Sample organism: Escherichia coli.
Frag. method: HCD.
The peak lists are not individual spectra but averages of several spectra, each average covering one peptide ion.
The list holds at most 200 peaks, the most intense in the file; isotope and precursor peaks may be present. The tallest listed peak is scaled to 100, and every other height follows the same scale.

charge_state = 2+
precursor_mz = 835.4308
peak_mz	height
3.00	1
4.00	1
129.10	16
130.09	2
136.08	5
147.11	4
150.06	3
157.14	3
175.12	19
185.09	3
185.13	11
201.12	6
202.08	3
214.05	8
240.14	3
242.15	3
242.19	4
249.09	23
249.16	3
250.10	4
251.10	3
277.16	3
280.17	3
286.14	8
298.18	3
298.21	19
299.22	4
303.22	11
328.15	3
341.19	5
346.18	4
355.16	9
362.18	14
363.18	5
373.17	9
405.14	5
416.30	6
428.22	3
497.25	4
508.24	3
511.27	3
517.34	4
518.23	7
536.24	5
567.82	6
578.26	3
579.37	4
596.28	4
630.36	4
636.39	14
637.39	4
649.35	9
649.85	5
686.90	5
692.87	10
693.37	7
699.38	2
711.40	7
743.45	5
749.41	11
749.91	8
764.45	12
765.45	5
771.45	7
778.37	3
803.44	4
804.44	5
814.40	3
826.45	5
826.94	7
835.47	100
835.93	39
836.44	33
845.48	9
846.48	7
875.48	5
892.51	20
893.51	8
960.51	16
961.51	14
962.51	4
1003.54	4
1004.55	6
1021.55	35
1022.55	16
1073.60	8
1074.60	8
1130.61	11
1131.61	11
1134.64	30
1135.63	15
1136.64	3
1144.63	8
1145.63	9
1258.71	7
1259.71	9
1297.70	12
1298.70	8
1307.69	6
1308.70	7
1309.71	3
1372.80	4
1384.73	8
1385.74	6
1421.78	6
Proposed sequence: GDLSYLEQQGYLKR
Reliability: confident
Calculated mass: 1668.8471 Da
Intensity explained: 39%
Matched peaks: y1 (175.12), y2 (303.22), y3 (416.30), y4 (579.37), y5 (636.39), y6 (764.45), y7 (892.51), y8 (1021.55), y8++ (511.27), y9 (1134.64), y9++ (567.82), y10 (1297.70), y11 (1384.73), y11++ (692.87), y12++ (749.41), b3 (286.14), b4 (373.17), b5 (536.24), b7 (778.37), y7-NH3 (875.48), y8-H2O (1003.54), b4-H2O (355.16), b5-H2O (518.23), a5 (508.24), int(LS) (201.12), int(LK) (242.19), int(YL-CO) (249.16), int(SY) (251.10), int(YL) (277.16), imm. Y (136.08), y5 isotope (637.39), y11++ isotope (693.37), y12++ isotope (749.91), y6 isotope (765.45), y7 isotope (893.51), y8 isotope (1022.55), y9 isotope (1135.63), y9 2nd isotope (1136.64), y10 isotope (1298.70), y11 isotope (1385.74)